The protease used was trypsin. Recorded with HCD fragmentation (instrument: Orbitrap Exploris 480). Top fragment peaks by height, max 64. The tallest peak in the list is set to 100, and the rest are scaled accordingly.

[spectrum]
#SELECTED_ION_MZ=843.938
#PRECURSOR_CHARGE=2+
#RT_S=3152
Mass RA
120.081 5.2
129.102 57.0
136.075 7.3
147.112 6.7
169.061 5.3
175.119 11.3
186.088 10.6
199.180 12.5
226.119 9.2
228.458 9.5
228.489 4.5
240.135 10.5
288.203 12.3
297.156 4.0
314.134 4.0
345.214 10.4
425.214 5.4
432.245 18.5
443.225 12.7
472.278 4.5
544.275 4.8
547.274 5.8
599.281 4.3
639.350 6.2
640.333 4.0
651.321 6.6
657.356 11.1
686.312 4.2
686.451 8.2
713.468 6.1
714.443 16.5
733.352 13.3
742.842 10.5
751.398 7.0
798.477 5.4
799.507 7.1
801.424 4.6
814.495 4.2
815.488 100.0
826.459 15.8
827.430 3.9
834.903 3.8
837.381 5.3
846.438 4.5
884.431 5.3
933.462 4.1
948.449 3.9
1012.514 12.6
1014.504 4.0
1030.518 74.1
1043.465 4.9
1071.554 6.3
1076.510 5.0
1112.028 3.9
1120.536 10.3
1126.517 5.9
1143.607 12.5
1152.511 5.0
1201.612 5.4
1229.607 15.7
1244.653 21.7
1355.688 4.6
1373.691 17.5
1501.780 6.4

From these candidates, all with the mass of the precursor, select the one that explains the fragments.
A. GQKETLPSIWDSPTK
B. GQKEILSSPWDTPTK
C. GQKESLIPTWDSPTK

Choice A (GQKETLPSIWDSPTK).

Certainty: secure, 99%
Matched peaks: y1-18 129.10, y1 147.11, b2-17 169.06, b2 186.09, b3-17 297.16, y3 345.21, b4-18 425.21, y4 432.25, b4 443.23, KETL internal 472.28, b5 544.28, y5 547.27, PSIWD internal 599.28, b6-18 639.35, b6-17 640.33, b6 657.36, PSIWDS internal 686.31, y6 733.35, y13^2 751.40, y7 846.44, y8 933.46, y9-18 1012.51, y9 1030.52, y10 1143.61, y11 1244.65, y12-18 1355.69, y12 1373.69, y13 1501.78